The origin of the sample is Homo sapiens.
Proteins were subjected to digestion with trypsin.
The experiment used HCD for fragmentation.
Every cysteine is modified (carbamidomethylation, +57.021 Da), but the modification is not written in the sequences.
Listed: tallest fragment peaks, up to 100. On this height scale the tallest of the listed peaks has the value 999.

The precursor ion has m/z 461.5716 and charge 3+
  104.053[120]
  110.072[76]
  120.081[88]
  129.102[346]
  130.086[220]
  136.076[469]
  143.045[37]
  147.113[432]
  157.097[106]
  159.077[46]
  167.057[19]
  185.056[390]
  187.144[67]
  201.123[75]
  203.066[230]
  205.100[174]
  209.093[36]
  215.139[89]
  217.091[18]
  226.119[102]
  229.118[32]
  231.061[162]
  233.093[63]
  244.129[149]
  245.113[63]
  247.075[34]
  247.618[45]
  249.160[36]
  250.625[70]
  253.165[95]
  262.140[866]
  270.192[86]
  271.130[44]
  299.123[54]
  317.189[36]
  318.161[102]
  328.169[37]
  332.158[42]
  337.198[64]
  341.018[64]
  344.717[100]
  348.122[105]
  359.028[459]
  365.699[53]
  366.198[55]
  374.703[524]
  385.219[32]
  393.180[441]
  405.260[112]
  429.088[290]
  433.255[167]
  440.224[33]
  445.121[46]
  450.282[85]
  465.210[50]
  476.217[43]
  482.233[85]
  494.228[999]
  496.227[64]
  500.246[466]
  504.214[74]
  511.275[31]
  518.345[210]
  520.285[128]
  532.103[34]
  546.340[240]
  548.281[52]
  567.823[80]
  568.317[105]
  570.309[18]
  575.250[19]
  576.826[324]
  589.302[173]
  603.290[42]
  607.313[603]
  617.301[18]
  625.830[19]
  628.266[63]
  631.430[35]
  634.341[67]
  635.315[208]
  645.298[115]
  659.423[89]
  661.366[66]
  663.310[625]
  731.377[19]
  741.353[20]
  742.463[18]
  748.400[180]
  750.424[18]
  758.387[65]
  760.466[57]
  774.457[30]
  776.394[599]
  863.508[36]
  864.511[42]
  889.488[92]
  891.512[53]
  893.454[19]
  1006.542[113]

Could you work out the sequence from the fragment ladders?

With a charge of 3+, the precursor at m/z 461.5716 amounts to 1381.693 Da as a neutral molecule.

y series (read from the C-terminus; start 19.018, water plus a proton):
y1 147.113: +128.095 = K
y2 262.140: +115.027 = D
y3 393.180: +131.040 = M
y4 494.228: +101.048 = T
y5 607.313: +113.085 = L/I
Interval from the last y ion to the full peptide (MH+): 775.39 = an unresolved gap

b ladder, read from the N-terminal end, beginning with a proton (1.007):
b2 231.061: +230.054 = maybe D + D
b4 500.246: +269.185 = a gap that could be L/I + R
b5 663.310: +163.064 = Y
b6 776.394: +113.084 = L/I

Partial sequence: [230.054 Da][269.185 Da]YLLTMDK. L stands for leucine or isoleucine, which have the same mass.

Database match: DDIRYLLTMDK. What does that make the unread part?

230.054 = DD (calculated 230.054)
269.185 = IR (calculated 269.185)
The peptide's calculated mass is 1381.691 Da.

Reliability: 0.99
Identified fragments:
- 494.228: y4
- 262.140: y2
- 663.310: b5
- 607.313: y5
- 776.394: b6
- 136.076: imm Y
- 500.246: b4
- 393.180: y3
- 147.113: y1
- 129.102: y1-H2O
- 576.826: y9^2
- 546.340: IRYL internal
- 203.066: a2
- 130.086: y1-NH3
- 635.315: a5
- 748.400: a6
- 589.302: y5-H2O
- 433.255: IRY internal
- 231.061: b2
- 244.129: y2-H2O
- 520.285: y8^2
- 104.053: imm M
- 645.298: b5-H2O
- 568.317: y9-NH3^2
- 348.122: TMD internal
- 215.139: LT internal
- 270.192: IR internal
- 482.233: b4-H2O
- 567.823: y9-H2O^2
- 201.123: DI-CO internal
- 250.625: b4^2
- 187.144: LT-CO internal
- 634.341: y10^2
- 758.387: b6-H2O
- 245.113: y2-NH3
- 548.281: DIRY internal
- 247.618: y4^2
- 476.217: y4-H2O
- 332.158: b5^2
- 247.075: MD internal
- 229.118: DI internal
- 385.219: DIR internal
- 511.275: y8-H2O^2
- 625.830: y10-NH3^2